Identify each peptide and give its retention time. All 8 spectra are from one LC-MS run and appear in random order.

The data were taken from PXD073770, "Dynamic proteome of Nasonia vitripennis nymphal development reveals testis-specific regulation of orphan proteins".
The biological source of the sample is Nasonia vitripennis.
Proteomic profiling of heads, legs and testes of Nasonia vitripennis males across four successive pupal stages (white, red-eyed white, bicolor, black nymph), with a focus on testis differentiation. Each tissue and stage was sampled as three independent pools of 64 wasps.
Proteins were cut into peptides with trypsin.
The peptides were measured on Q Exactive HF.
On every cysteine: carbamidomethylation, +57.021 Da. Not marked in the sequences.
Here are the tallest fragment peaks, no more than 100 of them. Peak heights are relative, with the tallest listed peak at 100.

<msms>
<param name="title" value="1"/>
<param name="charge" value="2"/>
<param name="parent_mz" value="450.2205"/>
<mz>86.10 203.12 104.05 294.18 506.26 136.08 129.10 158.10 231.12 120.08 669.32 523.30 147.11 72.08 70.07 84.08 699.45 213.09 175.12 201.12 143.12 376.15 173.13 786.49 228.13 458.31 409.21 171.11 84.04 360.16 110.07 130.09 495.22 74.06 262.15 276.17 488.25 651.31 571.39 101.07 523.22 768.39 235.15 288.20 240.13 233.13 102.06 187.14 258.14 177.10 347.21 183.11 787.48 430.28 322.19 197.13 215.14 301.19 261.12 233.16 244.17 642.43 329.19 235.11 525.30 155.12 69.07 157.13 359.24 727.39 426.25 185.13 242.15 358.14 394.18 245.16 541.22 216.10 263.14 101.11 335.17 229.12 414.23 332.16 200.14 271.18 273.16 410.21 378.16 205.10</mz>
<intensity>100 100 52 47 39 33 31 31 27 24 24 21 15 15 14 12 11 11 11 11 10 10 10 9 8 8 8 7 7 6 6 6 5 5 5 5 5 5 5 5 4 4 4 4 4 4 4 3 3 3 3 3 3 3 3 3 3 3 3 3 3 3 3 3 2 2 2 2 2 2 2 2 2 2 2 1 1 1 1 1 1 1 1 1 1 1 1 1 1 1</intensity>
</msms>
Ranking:
* MVYPDFK [very strong, 99%]
Ions assigned:
* 70.07 = P immonium
* 72.08 = V immonium
* 84.08 = K-NH3 immonium
* 101.11 = K immonium
* 104.05 = M immonium
* 120.08 = F immonium
* 129.10 = y1-H2O
* 130.09 = y1-NH3
* 136.08 = Y immonium
* 147.11 = y1
* 203.12 = a2
* 213.09 = int. PD
* 231.12 = b2
* 233.13 = int. YP-CO
* 235.15 = int. VY-CO
* 261.12 = int. YP
* 263.14 = int. VY
* 276.17 = y2-H2O
* 294.18 = y2
* 335.17 = y5++
* 360.16 = int. PDF
* 376.15 = int. YPD
* 394.18 = b3
* 409.21 = y3
* 488.25 = y4-H2O
* 506.26 = y4
* 523.22 = int. YPDF
* 651.31 = y5-H2O
* 669.32 = y5
* 768.39 = y6
Probably mixed in: ISGAIAVLR [z=2] - y1 175.12, b2 201.12, b3 258.14, y2 288.20, y4 458.31, y5 571.39, y6 642.43, y7 699.45, y8 786.49
Retention time: 49.1 min

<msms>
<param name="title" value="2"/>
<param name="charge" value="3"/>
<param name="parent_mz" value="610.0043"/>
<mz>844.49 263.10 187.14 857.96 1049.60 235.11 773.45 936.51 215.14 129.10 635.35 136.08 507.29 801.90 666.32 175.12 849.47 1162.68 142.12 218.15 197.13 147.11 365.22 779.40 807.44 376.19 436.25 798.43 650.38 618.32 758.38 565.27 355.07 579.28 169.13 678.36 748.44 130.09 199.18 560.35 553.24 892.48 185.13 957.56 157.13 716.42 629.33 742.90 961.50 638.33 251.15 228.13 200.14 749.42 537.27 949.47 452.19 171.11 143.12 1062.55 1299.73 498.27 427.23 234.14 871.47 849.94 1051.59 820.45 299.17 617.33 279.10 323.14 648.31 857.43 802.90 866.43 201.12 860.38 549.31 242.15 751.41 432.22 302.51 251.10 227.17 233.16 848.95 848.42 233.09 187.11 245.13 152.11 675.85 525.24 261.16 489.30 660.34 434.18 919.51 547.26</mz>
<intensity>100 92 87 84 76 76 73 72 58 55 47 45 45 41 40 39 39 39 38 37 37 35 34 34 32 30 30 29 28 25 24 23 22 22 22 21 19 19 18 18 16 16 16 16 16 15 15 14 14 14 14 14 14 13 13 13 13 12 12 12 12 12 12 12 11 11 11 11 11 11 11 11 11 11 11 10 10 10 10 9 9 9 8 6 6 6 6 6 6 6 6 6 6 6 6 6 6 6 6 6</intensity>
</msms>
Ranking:
* ITEGQHLLSTLQAAFAK [very strong, 99%]
Ions assigned:
* 129.10 = y1-H2O
* 130.09 = y1-NH3
* 147.11 = y1
* 187.14 = a2
* 197.13 = b2-H2O
* 199.18 = int. LL-CO
* 200.14 = y2-H2O
* 201.12 = y2-NH3
* 215.14 = b2
* 218.15 = y2
* 227.17 = int. LL
* 242.15 = int. LQ
* 251.15 = int. HL
* 323.14 = int. GQH
* 365.22 = y3
* 436.25 = y4
* 452.19 = int. EGQH
* 507.29 = y5
* 618.32 = y6-NH3
* 635.35 = y6
* 638.33 = a6
* 648.31 = b6-H2O
* 650.38 = y12++
* 666.32 = b6
* 742.90 = y14++
* 748.44 = y7
* 751.41 = a7
* 779.40 = b7
* 798.43 = y15-H2O++
* 807.44 = y15++
* 848.95 = y16-H2O++
* 857.96 = y16++
* 892.48 = b8
* 936.51 = y9
* 961.50 = b9-H2O
* 1049.60 = y10
* 1062.55 = b10-H2O
* 1162.68 = y11
* 1299.73 = y12
Probably mixed in: DFIAGGVAAAISK [z=2] - y2 234.14, b2 263.10, b3 376.19, y5 489.30, y8 716.42, y9 773.45, y10 844.49
Retention time: 79.8 min

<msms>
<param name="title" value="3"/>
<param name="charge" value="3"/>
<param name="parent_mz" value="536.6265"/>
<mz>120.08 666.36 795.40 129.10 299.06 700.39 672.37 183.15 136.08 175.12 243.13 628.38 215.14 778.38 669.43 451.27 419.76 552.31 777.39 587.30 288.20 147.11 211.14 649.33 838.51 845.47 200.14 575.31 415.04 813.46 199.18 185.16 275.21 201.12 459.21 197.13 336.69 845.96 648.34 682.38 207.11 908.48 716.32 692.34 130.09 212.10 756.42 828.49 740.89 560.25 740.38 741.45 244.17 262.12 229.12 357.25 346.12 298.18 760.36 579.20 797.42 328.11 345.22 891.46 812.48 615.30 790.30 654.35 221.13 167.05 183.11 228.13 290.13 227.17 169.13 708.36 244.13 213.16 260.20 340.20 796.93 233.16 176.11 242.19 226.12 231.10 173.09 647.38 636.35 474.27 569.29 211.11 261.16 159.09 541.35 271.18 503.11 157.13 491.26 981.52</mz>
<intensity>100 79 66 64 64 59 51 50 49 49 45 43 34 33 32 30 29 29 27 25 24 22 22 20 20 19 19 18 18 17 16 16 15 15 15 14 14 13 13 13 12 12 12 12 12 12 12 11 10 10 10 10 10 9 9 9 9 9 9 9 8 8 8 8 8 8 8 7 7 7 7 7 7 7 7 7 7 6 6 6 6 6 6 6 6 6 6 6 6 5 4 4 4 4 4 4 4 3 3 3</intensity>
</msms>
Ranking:
* LKDTELLENTYLR [very strong, 99%]
Ions assigned:
* 136.08 = Y immonium
* 175.12 = y1
* 242.19 = b2
* 271.18 = y2-NH3
* 288.20 = y2
* 328.11 = int. DTE-H2O
* 346.12 = int. DTE
* 451.27 = y3
* 459.21 = int. DTEL
* 552.31 = y4
* 569.29 = b5-H2O
* 587.30 = b5
* 648.34 = y5-H2O
* 649.33 = y5-NH3
* 666.36 = y5
* 682.38 = b6-H2O
* 700.39 = b6
* 777.39 = y6-H2O
* 778.38 = y6-NH3
* 795.40 = y6
* 813.46 = b7
* 891.46 = y7-NH3
* 908.48 = y7
Retention time: 57.7 min

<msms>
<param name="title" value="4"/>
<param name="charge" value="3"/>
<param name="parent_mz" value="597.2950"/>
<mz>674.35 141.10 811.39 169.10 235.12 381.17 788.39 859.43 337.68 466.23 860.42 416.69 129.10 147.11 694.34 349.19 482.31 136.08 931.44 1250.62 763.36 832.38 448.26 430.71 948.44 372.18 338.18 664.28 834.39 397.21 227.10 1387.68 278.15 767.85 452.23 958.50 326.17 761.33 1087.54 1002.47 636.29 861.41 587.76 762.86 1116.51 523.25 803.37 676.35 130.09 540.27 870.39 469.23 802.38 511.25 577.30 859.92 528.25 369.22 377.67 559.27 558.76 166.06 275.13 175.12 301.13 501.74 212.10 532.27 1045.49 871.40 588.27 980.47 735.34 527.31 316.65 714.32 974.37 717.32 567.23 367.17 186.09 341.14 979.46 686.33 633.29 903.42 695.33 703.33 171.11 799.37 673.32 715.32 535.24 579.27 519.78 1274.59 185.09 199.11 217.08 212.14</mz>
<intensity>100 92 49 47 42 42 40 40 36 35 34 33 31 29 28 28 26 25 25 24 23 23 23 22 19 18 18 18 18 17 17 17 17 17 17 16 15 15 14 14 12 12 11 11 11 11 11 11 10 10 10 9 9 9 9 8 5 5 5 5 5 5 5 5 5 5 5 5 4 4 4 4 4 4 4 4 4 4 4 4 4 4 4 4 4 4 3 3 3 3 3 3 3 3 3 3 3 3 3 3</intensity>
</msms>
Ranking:
* APPHHYEVANPEVAMK [very strong, 99%]
Ions assigned:
* 129.10 = y1-H2O
* 130.09 = y1-NH3
* 136.08 = Y immonium
* 141.10 = a2
* 147.11 = y1
* 169.10 = b2
* 171.11 = int. VA
* 186.09 = int. AN
* 199.11 = int. PE-CO
* 212.10 = int. NP
* 227.10 = int. PE
* 235.12 = int. PH
* 275.13 = int. HH
* 278.15 = y2
* 301.13 = int. HY
* 326.17 = int. PEV
* 337.68 = y6++
* 341.14 = int. NPE
* 349.19 = y3
* 372.18 = int. PHH
* 397.21 = int. PEVA
* 416.69 = b7++
* 448.26 = y4
* 466.23 = b8++
* 469.23 = int. PPHH
* 501.74 = b9++
* 528.25 = int. PEVAM
* 535.24 = int. PHHY
* 540.27 = b5
* 558.76 = b10++
* 567.23 = int. HHYE
* 577.30 = y5
* 664.28 = int. PHHYE
* 674.35 = y6
* 694.34 = y12++
* 703.33 = b6
* 761.33 = int. PPHHYE
* 762.86 = y13++
* 763.36 = int. PHHYEV
* 788.39 = y7
* 802.38 = y14-H2O++
* 811.39 = y14++
* 832.38 = b7
* 859.43 = y8
* 859.92 = y15++
* 931.44 = b8
* 958.50 = y9
* 1002.47 = b9
* 1087.54 = y10
* 1116.51 = b10
* 1250.62 = y11
* 1387.68 = y12
Retention time: 29.3 min

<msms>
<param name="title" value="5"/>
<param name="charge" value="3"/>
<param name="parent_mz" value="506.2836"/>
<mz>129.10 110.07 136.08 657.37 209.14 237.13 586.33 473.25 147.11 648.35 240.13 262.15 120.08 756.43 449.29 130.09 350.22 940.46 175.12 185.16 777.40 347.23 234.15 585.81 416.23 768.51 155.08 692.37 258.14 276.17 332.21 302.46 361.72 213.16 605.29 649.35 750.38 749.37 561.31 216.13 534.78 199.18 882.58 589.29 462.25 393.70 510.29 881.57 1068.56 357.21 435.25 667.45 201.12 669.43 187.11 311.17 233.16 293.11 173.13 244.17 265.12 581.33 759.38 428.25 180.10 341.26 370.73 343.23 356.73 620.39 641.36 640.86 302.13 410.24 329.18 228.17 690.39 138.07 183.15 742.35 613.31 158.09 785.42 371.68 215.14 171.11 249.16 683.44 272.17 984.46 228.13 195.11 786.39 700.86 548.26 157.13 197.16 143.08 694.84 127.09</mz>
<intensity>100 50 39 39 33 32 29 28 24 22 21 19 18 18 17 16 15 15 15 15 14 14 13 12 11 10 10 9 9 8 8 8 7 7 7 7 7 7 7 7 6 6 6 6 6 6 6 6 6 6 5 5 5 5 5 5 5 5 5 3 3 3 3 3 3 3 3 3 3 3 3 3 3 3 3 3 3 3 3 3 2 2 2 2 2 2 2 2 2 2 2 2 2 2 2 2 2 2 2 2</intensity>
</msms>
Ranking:
* HVIVKYESVDLSK [very strong, 99%]
Ions assigned:
* 110.07 = H immonium
* 129.10 = y1-H2O
* 130.09 = y1-NH3
* 136.08 = Y immonium
* 147.11 = y1
* 209.14 = a2
* 216.13 = y2-H2O
* 234.15 = y2
* 237.13 = b2
* 302.13 = int. SVD
* 332.21 = b3-H2O
* 341.26 = int. IVK
* 347.23 = y3
* 350.22 = b3
* 361.72 = b6-H2O++
* 370.73 = b6++
* 435.25 = b7++
* 449.29 = b4
* 462.25 = y4
* 534.78 = y9++
* 585.81 = b10++
* 640.86 = y11++
* 641.36 = y11++ isotope
* 648.35 = y6
* 690.39 = y12++
* 759.38 = y7-H2O
* 777.40 = y7
* 940.46 = y8
* 1068.56 = y9
Retention time: 34.7 min

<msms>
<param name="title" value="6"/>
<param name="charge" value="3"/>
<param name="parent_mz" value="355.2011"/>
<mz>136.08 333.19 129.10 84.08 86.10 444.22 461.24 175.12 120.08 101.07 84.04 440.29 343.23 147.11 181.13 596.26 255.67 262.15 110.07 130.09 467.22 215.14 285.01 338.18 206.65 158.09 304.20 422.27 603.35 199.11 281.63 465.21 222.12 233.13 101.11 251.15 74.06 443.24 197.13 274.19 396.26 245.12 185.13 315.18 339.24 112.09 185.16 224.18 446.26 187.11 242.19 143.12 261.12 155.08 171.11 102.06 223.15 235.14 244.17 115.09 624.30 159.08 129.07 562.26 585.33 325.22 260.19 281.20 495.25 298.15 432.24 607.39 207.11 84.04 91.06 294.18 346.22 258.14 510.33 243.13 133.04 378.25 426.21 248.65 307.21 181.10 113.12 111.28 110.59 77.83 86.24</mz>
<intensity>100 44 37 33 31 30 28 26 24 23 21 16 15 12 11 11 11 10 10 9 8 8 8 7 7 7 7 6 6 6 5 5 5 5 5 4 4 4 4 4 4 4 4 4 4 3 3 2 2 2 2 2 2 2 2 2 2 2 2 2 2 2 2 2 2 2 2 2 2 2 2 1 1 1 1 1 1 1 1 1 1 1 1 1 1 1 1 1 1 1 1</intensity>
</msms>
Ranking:
* KLTPYQASR [very strong, 99%]
Ions assigned:
* 74.06 = T immonium
* 84.04 = Q-NH3 immonium
* 84.08 = K-NH3 immonium
* 86.10 = L/I immonium
* 101.07 = Q immonium
* 101.11 = a1
* 112.09 = R-NH3 immonium
* 136.08 = Y immonium
* 158.09 = y1-NH3
* 159.08 = int. AS
* 171.11 = int. TP-CO
* 175.12 = y1
* 181.10 = int. TP-H2O
* 197.13 = int. LT-H2O
* 199.11 = int. TP
* 215.14 = int. LT
* 222.12 = y4-H2O++
* 224.18 = b2-H2O
* 233.13 = int. PY-CO
* 242.19 = b2
* 245.12 = y2-NH3
* 261.12 = int. PY
* 262.15 = y2
* 315.18 = y3-H2O
* 325.22 = b3-H2O
* 333.19 = y3
* 343.23 = b3
* 422.27 = b4-H2O
* 440.29 = b4
* 443.24 = y4-H2O
* 444.22 = y4-NH3
* 461.24 = y4
* 585.33 = b5-H2O
* 603.35 = b5
Retention time: 17.1 min

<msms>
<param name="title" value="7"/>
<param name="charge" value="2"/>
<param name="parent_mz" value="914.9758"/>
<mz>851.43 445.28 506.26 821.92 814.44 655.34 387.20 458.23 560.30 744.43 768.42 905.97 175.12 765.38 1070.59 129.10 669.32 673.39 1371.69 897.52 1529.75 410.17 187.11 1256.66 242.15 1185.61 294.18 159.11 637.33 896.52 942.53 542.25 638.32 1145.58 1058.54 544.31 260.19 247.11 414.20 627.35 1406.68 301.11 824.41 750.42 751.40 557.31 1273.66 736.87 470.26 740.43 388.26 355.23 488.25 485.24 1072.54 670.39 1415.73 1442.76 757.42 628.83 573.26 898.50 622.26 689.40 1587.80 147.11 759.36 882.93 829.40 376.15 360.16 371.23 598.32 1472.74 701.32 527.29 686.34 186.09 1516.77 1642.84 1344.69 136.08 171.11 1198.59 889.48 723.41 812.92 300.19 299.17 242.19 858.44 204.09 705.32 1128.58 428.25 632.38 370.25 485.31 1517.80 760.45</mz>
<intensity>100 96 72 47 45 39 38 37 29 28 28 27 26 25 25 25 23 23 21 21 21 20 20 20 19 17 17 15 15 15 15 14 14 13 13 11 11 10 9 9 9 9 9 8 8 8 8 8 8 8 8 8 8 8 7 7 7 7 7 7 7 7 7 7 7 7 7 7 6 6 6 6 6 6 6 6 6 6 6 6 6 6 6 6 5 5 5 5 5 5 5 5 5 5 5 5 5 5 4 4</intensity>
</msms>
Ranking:
* SVLGTDADQKGSLVAPDR [very strong, 99%]
Ions assigned:
* 159.11 = a2
* 175.12 = y1
* 187.11 = b2
* 300.19 = b3
* 371.23 = int. VLGT
* 387.20 = y3
* 458.23 = y4
* 527.29 = y10-NH3++
* 557.31 = y5
* 628.83 = y12++
* 670.39 = y6
* 686.34 = y13++
* 736.87 = y14++
* 757.42 = y7
* 759.36 = b8
* 765.38 = y15++
* 812.92 = y16-H2O++
* 814.44 = y8
* 821.92 = y16++
* 905.97 = prec-H2O++
* 942.53 = y9
* 1070.59 = y10
* 1072.54 = b11
* 1185.61 = y11
* 1256.66 = y12
* 1371.69 = b14
* 1442.76 = b15
* 1472.74 = y14
* 1529.75 = y15
* 1642.84 = y16
Probably mixed in: LKATAAQQQEAGPAGFLK [z=2] - y1 147.11, b2 242.19, y2 260.19, b5 485.31, y6 632.38, y7 689.40, y9 889.48, y13 1344.69, y14 1415.73, y15 1516.77
Retention time: 41.5 min

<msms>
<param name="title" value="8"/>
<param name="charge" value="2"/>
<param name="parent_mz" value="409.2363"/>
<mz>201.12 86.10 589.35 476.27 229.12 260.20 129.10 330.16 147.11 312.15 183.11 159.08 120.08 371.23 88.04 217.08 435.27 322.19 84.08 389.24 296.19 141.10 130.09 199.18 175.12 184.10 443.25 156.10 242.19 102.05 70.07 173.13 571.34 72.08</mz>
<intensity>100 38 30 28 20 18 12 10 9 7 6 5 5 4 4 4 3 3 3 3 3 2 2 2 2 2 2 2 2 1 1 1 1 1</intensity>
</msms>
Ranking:
* DLISELK [very strong, 99%]
Ions assigned:
* 84.08 = K-NH3 immonium
* 86.10 = L/I immonium
* 88.04 = a1
* 102.05 = E immonium
* 129.10 = y1-H2O
* 130.09 = y1-NH3
* 147.11 = y1
* 201.12 = a2
* 217.08 = int. SE
* 229.12 = b2
* 242.19 = y2-H2O
* 260.20 = y2
* 312.15 = int. ISE-H2O
* 330.16 = int. ISE
* 371.23 = y3-H2O
* 389.24 = y3
* 443.25 = int. LISE
* 476.27 = y4
* 571.34 = y5-H2O
* 589.35 = y5
Retention time: 62.3 min